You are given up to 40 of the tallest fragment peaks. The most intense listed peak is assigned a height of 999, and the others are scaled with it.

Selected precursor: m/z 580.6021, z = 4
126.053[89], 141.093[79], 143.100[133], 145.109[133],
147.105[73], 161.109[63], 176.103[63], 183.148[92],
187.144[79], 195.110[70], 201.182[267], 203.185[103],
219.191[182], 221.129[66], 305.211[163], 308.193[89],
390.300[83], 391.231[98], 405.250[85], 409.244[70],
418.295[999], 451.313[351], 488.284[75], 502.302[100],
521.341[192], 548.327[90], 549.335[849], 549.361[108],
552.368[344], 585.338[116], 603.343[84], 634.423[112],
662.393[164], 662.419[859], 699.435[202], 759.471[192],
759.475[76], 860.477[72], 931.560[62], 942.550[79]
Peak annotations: 195.110 -> internal PP, 305.211 -> tag ion, 390.300 -> a1, 405.250 -> internal LPPP, 409.244 -> internal PPLT, 418.295 -> b1, 451.313 -> y1, 502.302 -> internal PPPPL, 521.341 -> a2, 549.335 -> b2, 552.368 -> y2, 634.423 -> a3, 662.419 -> b3, 699.435 -> y3, 759.475 -> b4, 942.550 -> y6
Suggested sequence: (itraq8)-LMLPPPPLTISGVFTK(itraq8) [high]
Formula: C96[13C]14H183N23[15N]2O26S
Explained intensity: 64%
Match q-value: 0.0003
From protein: DNA ligase 1 (Lig1, P37913)
Residues: 390-405
Protein's organism: Mus musculus
Precursor neutral mass: 2318.379 Da
Order taken from the database: P5-I10, S11-V13

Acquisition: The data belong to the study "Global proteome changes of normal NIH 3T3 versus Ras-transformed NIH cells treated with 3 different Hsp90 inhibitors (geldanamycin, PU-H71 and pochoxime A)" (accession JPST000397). organism=Mus musculus. Experimental condition: material: cultured fibroblast cells; time: 24 h treatment; medium: DMEM with 10% fetal bovine serum; mixed in run: normal NIH-3T3 and Ras-transformed NIH-3T3 cells treated with vehicle (DMSO), geldanamycin, PU-H71 or pochoxime A. Proteins were subjected to digestion with trypsin. The instrument was TripleTOF 5600.